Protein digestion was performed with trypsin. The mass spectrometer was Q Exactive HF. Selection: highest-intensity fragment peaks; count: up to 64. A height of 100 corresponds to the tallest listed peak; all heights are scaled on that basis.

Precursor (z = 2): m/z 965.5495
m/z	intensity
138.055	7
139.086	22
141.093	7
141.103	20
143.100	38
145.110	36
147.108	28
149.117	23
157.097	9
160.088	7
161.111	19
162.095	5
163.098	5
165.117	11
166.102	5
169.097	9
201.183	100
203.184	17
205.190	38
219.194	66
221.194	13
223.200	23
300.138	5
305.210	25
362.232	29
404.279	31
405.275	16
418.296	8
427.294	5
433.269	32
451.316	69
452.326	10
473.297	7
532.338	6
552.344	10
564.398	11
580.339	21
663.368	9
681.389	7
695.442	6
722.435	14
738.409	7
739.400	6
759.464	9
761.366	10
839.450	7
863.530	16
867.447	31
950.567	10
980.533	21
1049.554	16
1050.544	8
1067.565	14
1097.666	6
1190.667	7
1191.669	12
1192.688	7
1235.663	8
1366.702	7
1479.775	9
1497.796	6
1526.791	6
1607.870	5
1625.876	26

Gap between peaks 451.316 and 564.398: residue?
For a gap of 113.082, the match is leucine or isoleucine (L/I), with residue mass 113.084.

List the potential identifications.
(itraq8)-GAFTGEISPAMIK(itraq8)
Posterior probability: 0.99
Other possibilities: none close

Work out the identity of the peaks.
int PAM at 300.138 | cleaved tag at 305.210 | b1 at 362.232 | a2 at 405.275 | b2 at 433.269 | y1 at 451.316 | a3 at 552.344 | y2 at 564.398 | b3 at 580.339 | b4-H2O at 663.368 | b4 at 681.389 | y3 at 695.442 | b5 at 738.409 | a6 at 839.450 | y5 at 863.530 | b6 at 867.447 | y6 at 950.567 | b7 at 980.533 | b8-H2O at 1049.554 | b8 at 1067.565 | y8 at 1192.688 | b10 at 1235.663 | b11 at 1366.702 | b12 at 1479.775

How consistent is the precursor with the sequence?
The theoretical value, m/z 965.5500, yields a relative error of -0.5 ppm.